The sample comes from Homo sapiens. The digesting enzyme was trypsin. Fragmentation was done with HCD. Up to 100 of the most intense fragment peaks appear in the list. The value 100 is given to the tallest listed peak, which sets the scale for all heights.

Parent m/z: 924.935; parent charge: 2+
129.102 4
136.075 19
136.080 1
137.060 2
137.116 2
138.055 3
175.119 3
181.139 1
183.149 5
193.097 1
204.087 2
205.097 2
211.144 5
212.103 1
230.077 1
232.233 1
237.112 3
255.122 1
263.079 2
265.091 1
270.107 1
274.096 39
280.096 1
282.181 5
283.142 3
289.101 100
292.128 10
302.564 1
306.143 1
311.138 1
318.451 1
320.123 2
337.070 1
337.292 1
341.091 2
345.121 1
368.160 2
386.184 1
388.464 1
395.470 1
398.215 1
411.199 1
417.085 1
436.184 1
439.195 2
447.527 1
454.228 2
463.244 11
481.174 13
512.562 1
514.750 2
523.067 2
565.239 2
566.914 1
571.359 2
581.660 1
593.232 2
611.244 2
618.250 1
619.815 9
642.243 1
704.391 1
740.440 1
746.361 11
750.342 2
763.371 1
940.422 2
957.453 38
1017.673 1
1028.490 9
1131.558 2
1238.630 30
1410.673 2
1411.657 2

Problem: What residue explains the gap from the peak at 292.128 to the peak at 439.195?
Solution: Taking the difference yields 147.067, in agreement with phenylalanine (F), residue mass 147.068.

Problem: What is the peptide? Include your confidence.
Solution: {"AGYFGDPLAPNPADKC(+57.02)R": "high, 99%"}

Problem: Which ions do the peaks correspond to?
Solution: 957.453 -> y8 | 1238.630 -> y11 | 136.075 -> Imm-Y | 463.244 -> y3 | 746.361 -> y6 | 292.128 -> b3 | 619.815 -> y11^2+ | 1028.490 -> y9 | 282.181 -> int(PLA) | 175.119 -> y1 | 611.244 -> b6 | 320.123 -> int(FGD) | 1410.673 -> y13 | 514.750 -> y9^2+ | 593.232 -> b6-H2O | 940.422 -> y8-NH3 | 368.160 -> int(GYF) | 439.195 -> b4 | 411.199 -> a4 | 270.107 -> int(GDP)

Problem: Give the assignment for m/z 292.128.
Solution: Peak m/z 292.128 -> b3: the first 3 residues (AGY), charge 1+.